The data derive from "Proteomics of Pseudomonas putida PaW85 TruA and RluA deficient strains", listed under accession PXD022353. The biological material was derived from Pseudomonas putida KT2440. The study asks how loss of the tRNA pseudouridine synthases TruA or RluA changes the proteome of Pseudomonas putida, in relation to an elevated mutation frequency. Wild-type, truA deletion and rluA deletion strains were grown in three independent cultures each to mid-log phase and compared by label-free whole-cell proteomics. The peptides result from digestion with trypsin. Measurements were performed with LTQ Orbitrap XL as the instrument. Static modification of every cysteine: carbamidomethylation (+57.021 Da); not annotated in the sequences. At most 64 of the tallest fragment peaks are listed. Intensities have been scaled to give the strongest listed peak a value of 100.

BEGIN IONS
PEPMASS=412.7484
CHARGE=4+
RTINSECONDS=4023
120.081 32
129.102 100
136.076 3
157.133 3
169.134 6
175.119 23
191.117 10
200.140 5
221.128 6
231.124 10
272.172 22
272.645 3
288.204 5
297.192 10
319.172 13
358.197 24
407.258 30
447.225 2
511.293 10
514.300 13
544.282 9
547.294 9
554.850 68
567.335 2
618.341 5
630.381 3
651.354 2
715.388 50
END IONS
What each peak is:
175.12,y1
272.17,y2
547.29,y4
618.34,y5
715.39,y6
358.20,y6 2+
514.30,y9 2+
297.19,internal AKP
120.08,Imm-F
Peptide call: IKHEILAKPAFQPR - high
Chemical formula: C77H126N22O18
Calculated mass: 1646.9620 Da
Intensity explained: 39%
Bonds covered: 6 of 13
Protein: Transcriptional regulator, LysR family (PP_1942, Q88LJ0)
Position in protein: 80-93
Observed mass: 1646.964 Da